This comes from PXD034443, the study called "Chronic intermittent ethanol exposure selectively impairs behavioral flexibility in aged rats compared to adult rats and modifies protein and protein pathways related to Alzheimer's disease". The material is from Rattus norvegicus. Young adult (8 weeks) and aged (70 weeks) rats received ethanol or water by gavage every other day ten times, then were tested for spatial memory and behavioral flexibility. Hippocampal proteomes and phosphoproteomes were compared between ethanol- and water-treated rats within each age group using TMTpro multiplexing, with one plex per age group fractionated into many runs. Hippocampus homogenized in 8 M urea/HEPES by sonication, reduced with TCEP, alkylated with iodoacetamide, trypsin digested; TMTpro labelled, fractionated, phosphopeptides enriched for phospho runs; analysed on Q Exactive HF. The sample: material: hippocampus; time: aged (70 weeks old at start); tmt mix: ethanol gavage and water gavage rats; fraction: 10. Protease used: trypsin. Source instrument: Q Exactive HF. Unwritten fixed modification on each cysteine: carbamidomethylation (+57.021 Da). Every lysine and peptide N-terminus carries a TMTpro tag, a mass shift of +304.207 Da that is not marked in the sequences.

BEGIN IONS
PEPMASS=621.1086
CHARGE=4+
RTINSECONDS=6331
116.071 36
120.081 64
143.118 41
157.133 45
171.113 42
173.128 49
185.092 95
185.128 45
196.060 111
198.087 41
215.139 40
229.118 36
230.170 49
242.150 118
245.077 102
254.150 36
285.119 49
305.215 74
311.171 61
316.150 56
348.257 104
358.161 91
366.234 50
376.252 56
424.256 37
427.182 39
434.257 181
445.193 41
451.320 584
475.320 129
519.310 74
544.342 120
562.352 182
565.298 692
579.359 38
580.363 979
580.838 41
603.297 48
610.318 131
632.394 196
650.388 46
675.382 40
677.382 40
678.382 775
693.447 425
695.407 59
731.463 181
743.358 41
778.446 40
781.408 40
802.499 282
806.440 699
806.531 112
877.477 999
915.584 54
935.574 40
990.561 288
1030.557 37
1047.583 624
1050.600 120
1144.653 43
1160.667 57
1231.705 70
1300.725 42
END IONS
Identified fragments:
* 143.118 = int. LG-CO
* 157.133 = int. AL-CO
* 171.113 = int. LG
* 185.128 = int. AL
* 229.118 = int. ID
* 242.150 = int. LQ
* 245.077 = int. DE
* 305.215 = intact tag
* 316.150 = int. SID
* 358.161 = int. IDE
* 434.257 = b1
* 445.193 = int. SIDE
* 451.320 = y1
* 562.352 = y2-H2O
* 565.298 = b2
* 580.363 = y2
* 650.388 = a3
* 678.382 = b3
* 693.447 = y3
* 778.446 = a4
* 806.440 = b4
* 806.531 = y4
* 877.477 = b5
* 935.574 = y5
* 990.561 = b6
* 1030.557 = b7-NH3
* 1047.583 = b7
* 1050.600 = y6
* 1160.667 = b8
* 1231.705 = b9
* 1300.725 = b10-H2O
Possible identities:
1. EMLQALGLASIDELIEK [confident, 99%]
Mods: only the fixed ones
Precursor mass error: -0.2 ppm
Share of listed intensity explained: 76%
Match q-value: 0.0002
Precursor neutral mass: 2480.405 Da
Order taken from the database: S10-I11